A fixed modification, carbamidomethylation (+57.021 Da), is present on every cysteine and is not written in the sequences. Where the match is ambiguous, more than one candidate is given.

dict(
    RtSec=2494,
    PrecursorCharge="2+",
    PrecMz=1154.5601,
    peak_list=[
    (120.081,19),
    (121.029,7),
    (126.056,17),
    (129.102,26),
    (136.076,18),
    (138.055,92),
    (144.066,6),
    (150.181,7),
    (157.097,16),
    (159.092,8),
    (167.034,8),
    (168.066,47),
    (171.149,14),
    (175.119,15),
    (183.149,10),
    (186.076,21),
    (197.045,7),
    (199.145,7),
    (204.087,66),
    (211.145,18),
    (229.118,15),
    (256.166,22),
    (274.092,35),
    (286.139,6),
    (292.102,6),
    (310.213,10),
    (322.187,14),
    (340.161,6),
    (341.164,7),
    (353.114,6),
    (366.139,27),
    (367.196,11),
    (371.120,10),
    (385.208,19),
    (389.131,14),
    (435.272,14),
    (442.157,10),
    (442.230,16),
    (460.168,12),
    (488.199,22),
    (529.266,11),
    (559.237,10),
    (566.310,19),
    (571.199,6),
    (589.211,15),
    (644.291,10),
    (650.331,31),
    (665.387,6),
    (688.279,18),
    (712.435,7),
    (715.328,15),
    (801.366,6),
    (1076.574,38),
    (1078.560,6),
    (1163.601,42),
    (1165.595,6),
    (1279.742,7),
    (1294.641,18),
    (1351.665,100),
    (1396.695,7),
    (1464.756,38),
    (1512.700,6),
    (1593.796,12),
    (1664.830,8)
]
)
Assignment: [+43.0058]-IVEGSDAEIGMSPWQVMLFR (90%)
Molecular formula: C102H158N26O31S2 | Theoretical neutral mass: 2307.1028 Da | Precursor error: +1.2 ppm | Order taken from the database: P13-Q15
What each peak is: immonium F (120.081), a1 (129.102), b1 (157.097), immonium W (159.092), y1 (175.119), VE internal (229.118), b2 (256.166), VEG internal (286.139), y2 (322.187), b3-H2O (367.196), b3 (385.208), EGSD internal (389.131), y3 (435.272), b4 (442.230), b5 (529.266), y4 (566.310), b6 (644.291), y5 (665.387), b7 (715.328), y8 (1076.574), y9 (1163.601), y10 (1294.641), y11 (1351.665), y12 (1464.756), y13 (1593.796), y14 (1664.830)

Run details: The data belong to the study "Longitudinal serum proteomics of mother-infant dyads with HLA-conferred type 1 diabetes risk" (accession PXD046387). The specimen is from Homo sapiens. Serum diluted in 8 M urea, reduced (DTT), alkylated (IAA), trypsin digested, SepPak desalted; 500 ng on EASY-nLC 1200 with 40 cm C18 column, Q Exactive HF, data-dependent top-15 HCD. Recorded for this sample: material: serum; clinical group: HLA-conferred type 1 diabetes risk; time: time of delivery. The digest was prepared with trypsin. Instrument: Q Exactive HF; fragmentation: HCD.